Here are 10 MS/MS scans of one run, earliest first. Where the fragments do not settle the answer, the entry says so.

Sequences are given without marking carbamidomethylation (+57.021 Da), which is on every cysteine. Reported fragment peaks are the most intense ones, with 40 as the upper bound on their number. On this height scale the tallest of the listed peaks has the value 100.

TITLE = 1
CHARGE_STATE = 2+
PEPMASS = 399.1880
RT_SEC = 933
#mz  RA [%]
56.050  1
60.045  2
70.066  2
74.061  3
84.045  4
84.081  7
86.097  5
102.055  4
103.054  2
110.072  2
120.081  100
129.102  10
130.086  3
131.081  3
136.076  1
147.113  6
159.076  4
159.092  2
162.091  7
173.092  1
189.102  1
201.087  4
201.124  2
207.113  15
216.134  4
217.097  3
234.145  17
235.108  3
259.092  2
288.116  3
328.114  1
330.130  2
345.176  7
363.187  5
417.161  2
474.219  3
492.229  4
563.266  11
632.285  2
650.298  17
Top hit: FSAEESK - near certain, 98%
Monoisotopic mass: 796.3603 Da
Backbone bonds with an ion: 6 of 6
Order not fixed by the main ion series: none
Matched peaks: 60.045 S immonium | 84.045 E-H2O immonium | 84.081 K-NH3 immonium | 102.055 E immonium | 120.081 F immonium | 129.102 y1-H2O | 130.086 y1-NH3 | 131.081 internal-SA-CO | 147.113 y1 | 159.076 internal-SA | 173.092 internal-AE-CO | 201.087 internal-AE | 207.113 a2 | 216.134 y2-H2O | 217.097 b2-H2O | 234.145 y2 | 235.108 b2 | 259.092 internal-EE | 288.116 internal-SAE | 330.130 internal-AEE | 345.176 y3-H2O | 363.187 y3 | 417.161 internal-SAEE | 474.219 y4-H2O | 492.229 y4 | 563.266 y5 | 632.285 y6-H2O | 650.298 y6

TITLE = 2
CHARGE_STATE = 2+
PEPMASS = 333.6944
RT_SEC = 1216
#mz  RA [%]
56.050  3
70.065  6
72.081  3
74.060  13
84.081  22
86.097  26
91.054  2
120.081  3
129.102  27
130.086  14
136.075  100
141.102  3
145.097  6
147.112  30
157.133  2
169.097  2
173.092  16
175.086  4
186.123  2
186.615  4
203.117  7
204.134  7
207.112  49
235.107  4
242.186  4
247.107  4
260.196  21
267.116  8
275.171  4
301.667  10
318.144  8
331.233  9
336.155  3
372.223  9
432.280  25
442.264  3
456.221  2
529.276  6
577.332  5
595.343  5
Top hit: unknown

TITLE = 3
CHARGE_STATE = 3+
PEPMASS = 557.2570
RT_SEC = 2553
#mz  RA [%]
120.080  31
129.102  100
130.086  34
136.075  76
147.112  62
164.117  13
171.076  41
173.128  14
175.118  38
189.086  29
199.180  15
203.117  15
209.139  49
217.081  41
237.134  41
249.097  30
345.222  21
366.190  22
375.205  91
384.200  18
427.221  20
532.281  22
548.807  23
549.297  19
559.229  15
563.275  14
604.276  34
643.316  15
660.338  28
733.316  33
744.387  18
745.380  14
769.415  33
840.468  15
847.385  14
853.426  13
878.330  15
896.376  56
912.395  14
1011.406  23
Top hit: HVFMSTDDM(ox)KDSIK - toss-up, 45%; else HVFM(ox)STDDMKDSIK - long shot, 15%
Matched peaks under the best match: 120.080 F immonium | 129.102 y1-H2O | 130.086 y1-NH3 | 147.112 y1 | 209.139 a2 | 237.134 b2 | 366.190 b3-H2O | 384.200 b3

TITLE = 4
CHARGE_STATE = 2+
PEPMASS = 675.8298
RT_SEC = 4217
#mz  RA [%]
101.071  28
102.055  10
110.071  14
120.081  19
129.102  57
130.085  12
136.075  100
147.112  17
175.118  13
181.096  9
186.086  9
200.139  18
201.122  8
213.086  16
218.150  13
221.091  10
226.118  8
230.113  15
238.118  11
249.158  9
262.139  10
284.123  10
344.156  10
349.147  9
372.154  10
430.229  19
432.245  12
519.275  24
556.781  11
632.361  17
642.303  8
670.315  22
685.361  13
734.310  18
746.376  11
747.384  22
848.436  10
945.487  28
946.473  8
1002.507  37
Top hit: none found

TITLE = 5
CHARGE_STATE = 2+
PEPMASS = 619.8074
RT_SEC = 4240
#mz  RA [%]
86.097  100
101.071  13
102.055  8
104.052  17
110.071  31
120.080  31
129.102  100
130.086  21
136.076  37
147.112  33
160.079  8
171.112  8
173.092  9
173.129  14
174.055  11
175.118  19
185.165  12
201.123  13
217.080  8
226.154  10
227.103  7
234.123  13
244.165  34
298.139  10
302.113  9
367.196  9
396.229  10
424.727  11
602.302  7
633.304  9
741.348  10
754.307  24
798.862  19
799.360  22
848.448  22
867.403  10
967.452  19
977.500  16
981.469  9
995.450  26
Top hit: not identified

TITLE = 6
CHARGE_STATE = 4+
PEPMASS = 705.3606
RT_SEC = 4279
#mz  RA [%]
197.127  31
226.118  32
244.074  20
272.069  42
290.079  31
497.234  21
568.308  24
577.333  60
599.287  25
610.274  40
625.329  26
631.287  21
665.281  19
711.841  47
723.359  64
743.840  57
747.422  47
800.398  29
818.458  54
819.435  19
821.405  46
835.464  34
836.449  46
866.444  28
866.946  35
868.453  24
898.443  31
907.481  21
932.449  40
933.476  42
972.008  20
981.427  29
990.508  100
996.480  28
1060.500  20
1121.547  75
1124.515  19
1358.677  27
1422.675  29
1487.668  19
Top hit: no confident match

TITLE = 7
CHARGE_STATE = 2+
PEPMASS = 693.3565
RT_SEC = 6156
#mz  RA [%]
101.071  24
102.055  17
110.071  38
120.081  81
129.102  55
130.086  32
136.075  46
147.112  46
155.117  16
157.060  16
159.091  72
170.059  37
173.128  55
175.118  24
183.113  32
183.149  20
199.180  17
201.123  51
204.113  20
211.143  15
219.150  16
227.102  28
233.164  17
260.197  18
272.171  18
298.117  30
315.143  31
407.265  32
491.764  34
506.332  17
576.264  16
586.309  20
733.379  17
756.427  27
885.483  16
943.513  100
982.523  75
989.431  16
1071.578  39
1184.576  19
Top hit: no reliable match

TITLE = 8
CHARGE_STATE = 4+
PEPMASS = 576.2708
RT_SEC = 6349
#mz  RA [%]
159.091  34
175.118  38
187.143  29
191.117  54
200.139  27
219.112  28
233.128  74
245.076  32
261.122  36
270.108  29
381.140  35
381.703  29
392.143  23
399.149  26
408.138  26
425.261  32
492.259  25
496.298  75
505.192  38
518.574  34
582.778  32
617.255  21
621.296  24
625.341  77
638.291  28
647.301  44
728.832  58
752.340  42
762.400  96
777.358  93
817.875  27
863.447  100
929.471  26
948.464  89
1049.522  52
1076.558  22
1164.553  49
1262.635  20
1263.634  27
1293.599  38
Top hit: unassigned

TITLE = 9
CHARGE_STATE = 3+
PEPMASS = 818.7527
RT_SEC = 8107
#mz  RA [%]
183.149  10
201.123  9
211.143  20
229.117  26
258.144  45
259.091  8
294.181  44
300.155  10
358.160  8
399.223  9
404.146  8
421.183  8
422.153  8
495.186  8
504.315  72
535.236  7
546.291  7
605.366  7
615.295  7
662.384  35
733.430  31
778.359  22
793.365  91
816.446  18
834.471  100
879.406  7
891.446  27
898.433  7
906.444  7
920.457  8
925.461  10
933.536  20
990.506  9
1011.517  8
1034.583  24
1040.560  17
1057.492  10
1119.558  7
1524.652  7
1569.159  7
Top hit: no reliable match

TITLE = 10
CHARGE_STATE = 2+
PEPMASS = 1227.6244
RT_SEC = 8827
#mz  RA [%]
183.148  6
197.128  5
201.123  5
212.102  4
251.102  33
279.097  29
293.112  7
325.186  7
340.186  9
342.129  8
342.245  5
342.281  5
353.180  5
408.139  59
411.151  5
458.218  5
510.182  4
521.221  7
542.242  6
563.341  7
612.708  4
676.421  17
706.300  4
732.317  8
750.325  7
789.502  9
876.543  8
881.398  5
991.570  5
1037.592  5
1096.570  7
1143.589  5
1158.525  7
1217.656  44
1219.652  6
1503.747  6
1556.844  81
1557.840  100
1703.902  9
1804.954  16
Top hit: no reliable match

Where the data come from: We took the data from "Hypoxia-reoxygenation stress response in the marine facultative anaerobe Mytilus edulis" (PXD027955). Biological source: Mytilus edulis. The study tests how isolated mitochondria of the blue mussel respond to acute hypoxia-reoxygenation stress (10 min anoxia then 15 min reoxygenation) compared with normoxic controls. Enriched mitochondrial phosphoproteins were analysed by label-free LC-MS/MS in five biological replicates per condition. Conditions of this sample: material: digestive gland mitochondria; extract: phosphoprotein enrichment; treatment: normoxic control. Proteins were subjected to digestion with trypsin. MS instrument: Q Exactive.